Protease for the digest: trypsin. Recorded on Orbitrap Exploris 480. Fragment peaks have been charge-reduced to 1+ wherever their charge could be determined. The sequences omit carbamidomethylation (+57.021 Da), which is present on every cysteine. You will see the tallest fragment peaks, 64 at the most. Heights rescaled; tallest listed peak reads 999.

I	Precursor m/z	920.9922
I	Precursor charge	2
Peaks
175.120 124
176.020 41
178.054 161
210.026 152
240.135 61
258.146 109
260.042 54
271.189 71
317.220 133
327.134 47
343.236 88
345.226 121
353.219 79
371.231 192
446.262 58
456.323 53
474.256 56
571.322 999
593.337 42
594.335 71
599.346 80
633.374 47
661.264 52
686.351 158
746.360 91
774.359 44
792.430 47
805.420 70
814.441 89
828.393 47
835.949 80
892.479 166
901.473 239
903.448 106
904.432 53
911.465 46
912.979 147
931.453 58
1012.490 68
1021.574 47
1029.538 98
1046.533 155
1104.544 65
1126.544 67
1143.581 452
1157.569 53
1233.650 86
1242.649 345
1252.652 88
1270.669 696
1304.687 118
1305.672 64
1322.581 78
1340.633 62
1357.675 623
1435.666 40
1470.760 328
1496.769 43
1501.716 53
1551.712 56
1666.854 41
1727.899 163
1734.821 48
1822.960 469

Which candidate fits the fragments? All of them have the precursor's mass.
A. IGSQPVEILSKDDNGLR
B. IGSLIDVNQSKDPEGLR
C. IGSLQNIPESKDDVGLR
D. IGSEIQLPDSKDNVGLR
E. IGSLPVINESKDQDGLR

B, i.e. IGSLIDVNQSKDPEGLR. Matched b and y ions per candidate: 9 for A, 19 for B, 10 for C, 8 for D and 10 for E.

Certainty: near certain
Peak labels: 175.120 (y1) | 240.135 (b3-H2O) | 258.146 (b3) | 343.236 (a4) | 345.226 (y3) | 353.219 (b4-H2O) | 371.231 (b4) | 571.322 (y5) | 599.346 (b6) | 686.351 (y6) | 792.430 (y14 2+) | 814.441 (y7) | 835.949 (y15 2+) | 901.473 (y8) | 1029.538 (y9) | 1126.544 (y10-NH3) | 1143.581 (y10) | 1242.649 (y11) | 1252.652 (b12-H2O) | 1270.669 (b12) | 1357.675 (y12) | 1470.760 (y13) | 1496.769 (b14) | 1727.899 (y16)